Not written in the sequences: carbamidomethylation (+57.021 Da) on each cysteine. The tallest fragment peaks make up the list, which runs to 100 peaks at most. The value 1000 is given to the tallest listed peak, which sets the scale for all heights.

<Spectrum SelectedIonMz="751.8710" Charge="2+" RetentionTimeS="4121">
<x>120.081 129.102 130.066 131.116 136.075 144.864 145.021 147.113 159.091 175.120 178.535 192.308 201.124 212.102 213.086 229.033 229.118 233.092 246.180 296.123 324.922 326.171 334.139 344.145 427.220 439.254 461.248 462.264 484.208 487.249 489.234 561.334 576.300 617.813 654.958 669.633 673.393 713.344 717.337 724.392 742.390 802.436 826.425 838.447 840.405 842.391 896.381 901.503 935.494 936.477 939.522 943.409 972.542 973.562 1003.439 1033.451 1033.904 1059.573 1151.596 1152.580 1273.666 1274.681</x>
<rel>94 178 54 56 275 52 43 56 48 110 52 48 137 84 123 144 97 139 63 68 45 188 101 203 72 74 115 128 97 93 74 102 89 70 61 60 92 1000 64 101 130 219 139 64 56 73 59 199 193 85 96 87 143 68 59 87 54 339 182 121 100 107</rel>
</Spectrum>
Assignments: 147.113 is y1+; 487.249 is y5+; 713.344 is y7+; 826.425 is y8+; 939.522 is y9+; 1151.596 is y11+; 576.300 is y11++; 129.102 is y1-H2O+; 461.248 is y9-H2O++; 617.813 is y12-H2O++; 233.092 is b2-H2O+; 334.139 is b3-H2O+; 326.171 is internal-PDL; 427.220 is internal-TPDL; 439.254 is internal-PDLI; 136.075 is immonium Y
ID: YSTPDLIPEGPEGK
Probability correct: 0.90
Modifications: none
Elemental formula: C67H103N15O24
Calculated monoisotopic mass: 1501.7300 Da
Explained intensity: 39%
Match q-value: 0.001
Protein: Chromodomain-helicase-DNA-binding protein 5 (CHD5, Q8TDI0)
Protein's organism: Homo sapiens

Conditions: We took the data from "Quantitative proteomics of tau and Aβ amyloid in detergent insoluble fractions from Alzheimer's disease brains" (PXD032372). The sample material stems from Homo sapiens. Sample conditions: material: frontal cortex; clinical group: Alzheimer's disease. The proteins had been digested by trypsin. Measured on Orbitrap Eclipse (HCD).